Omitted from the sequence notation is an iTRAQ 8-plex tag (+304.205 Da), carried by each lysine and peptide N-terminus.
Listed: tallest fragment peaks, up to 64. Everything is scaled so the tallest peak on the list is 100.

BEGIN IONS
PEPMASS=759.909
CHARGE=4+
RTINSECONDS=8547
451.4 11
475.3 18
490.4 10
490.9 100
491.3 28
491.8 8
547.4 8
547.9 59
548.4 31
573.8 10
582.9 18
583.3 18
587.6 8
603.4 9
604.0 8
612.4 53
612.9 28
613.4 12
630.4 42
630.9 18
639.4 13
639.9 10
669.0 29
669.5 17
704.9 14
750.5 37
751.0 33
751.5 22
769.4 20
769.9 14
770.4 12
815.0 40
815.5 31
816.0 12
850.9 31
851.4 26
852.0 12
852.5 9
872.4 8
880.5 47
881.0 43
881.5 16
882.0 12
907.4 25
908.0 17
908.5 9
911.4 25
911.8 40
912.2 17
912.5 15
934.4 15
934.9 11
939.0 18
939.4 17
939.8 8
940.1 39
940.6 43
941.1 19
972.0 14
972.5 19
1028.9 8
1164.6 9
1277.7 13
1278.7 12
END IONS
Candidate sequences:
- GITWGEDTLMEYLENPKK | 99%
Molecular formula: C116[13C]21H218N31[15N]3O40S
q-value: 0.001
Neutral mass: 3035.607 Da
Residues the ladder does not order: G1-I2, T3-T8, P16-K17
Annotation: 451.4: y1, 475.3: b2, 490.9: y3²⁺, 547.9: y4²⁺, 548.4: a3, 587.6: y9³⁺, 612.4: y5²⁺, 630.4: b9-H2O²⁺, 639.4: b9²⁺, 669.0: y6²⁺, 704.9: b10²⁺, 750.5: y7²⁺, 769.4: b11²⁺, 815.0: y8²⁺, 850.9: b12²⁺, 880.5: y9²⁺, 907.4: b13²⁺, 972.0: b14²⁺, 1028.9: b15²⁺, 1164.6: b8, 1277.7: b9, 1278.7: b9 iso1

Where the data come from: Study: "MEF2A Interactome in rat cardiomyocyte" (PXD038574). Derived from Rattus norvegicus. The sample: strain: Sprague Dawley; material: primary neonatal cardiomyocytes; treatment: anti-Flag immunoprecipitation; medium: DMEM/F12 with 10% fetal bovine serum; mixed conditions: 3 Flag-MEF2A transfected and 3 non-transfected control IPs. Protease used: trypsin. The instrument in this experiment was Orbitrap Fusion; ions were fragmented by CID. Fragment masses are of low resolution, good to about 0.5 m/z.